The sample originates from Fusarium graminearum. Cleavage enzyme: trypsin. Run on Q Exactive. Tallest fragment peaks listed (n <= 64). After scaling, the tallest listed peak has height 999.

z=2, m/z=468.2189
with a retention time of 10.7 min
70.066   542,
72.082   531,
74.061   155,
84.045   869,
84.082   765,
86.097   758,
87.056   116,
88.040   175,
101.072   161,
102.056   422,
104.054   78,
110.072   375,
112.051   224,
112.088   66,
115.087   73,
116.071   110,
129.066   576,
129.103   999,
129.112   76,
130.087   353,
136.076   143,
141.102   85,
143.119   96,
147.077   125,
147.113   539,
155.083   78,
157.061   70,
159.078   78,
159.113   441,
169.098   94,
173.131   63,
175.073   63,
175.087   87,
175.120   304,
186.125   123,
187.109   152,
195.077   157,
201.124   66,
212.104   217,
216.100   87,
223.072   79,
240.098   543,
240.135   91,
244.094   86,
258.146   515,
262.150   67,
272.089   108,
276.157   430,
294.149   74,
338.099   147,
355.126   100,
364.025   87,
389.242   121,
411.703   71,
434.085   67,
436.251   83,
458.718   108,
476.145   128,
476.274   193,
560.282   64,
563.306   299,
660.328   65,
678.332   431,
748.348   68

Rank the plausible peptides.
{"EQDSSIEK": "firm"}

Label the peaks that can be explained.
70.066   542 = unknown,
72.082   531 = unknown,
74.061   155 = unknown,
84.045   869 = imm. E-H2O,
84.082   765 = imm. K-NH3,
86.097   758 = imm. L/I,
87.056   116 = unknown,
88.040   175 = imm. D,
101.072   161 = imm. Q,
102.056   422 = a1+,
104.054   78 = unknown,
110.072   375 = unknown,
112.051   224 = unknown,
112.088   66 = unknown,
115.087   73 = unknown,
116.071   110 = unknown,
129.066   576 = unknown,
129.103   999 = y1-H2O+,
129.112   76 = unknown,
130.087   353 = y1-NH3+,
136.076   143 = unknown,
141.102   85 = unknown,
143.119   96 = unknown,
147.077   125 = unknown,
147.113   539 = y1+,
155.083   78 = unknown,
157.061   70 = unknown,
159.078   78 = unknown,
159.113   441 = unknown,
169.098   94 = unknown,
173.131   63 = unknown,
175.073   63 = unknown,
175.087   87 = unknown,
175.120   304 = unknown,
186.125   123 = unknown,
187.109   152 = unknown,
195.077   157 = unknown,
201.124   66 = unknown,
212.104   217 = unknown,
216.100   87 = unknown,
223.072   79 = unknown,
240.098   543 = b2-H2O+,
240.135   91 = unknown,
244.094   86 = unknown,
258.146   515 = y2-H2O+,
262.150   67 = unknown,
272.089   108 = unknown,
276.157   430 = y2+,
294.149   74 = unknown,
338.099   147 = unknown,
355.126   100 = b3-H2O+,
364.025   87 = unknown,
389.242   121 = y3+,
411.703   71 = unknown,
434.085   67 = unknown,
436.251   83 = unknown,
458.718   108 = unknown,
476.145   128 = unknown,
476.274   193 = y4+,
560.282   64 = unknown,
563.306   299 = y5+,
660.328   65 = y6-H2O+,
678.332   431 = y6+,
748.348   68 = unknown